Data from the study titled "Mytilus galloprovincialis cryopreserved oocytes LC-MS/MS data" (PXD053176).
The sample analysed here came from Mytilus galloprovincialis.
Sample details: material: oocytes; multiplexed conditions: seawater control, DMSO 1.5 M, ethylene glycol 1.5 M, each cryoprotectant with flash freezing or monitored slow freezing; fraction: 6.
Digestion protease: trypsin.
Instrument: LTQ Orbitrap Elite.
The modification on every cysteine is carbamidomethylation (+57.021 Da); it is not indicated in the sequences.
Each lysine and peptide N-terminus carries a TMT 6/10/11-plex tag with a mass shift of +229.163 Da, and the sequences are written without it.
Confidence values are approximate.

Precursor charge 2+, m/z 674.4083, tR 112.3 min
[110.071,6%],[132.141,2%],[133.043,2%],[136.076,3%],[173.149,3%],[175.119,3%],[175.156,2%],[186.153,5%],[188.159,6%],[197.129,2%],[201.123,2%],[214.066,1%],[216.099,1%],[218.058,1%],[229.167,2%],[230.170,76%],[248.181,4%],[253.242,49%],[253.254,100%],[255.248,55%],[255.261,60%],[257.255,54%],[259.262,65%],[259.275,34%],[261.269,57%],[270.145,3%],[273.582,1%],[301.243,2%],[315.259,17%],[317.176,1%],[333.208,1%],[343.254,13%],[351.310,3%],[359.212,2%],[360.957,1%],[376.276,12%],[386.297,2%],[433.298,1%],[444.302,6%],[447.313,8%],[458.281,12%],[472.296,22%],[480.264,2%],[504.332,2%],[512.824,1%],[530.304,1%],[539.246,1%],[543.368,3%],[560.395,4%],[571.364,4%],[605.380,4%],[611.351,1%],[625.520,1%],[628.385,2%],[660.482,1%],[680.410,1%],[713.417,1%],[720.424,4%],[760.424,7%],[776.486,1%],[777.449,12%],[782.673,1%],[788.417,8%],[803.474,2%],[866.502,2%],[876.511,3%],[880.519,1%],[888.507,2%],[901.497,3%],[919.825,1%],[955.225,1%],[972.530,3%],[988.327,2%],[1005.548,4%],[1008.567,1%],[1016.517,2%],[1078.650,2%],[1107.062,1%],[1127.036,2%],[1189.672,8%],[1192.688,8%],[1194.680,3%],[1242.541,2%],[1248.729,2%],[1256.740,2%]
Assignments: {"immonium C(cam)": 133.04, "intact tag": 230.17, "a1": 315.26, "b1": 343.25, "y1": 376.28, "a2": 444.30, "y2": 447.31, "b2": 472.30, "a3": 543.37, "y3": 560.40, "b3": 571.36, "b4": 628.39, "y4": 720.42, "y5-NH3": 760.42, "y5": 777.45, "b5": 788.42, "y6": 876.51, "b6": 901.50, "b7": 972.53, "y7": 1005.55}
Peptide matches:
  LEVGCLAK | high, 99%
Mods: only the fixed ones
Formula: C54[13C]8H108N12[15N]2O16S
Theoretical neutral mass: 1346.7998 Da
Share of listed intensity explained: 26%
Bonds covered: 7 of 7
From protein: Nuclear pore complex protein Nup133 (MGAL_10B055913, A0A8B6BH84)
Location: 887-894
Organism: Mytilus galloprovincialis
Neutral mass: 1346.802 Da
Order not fixed by the main ion series: none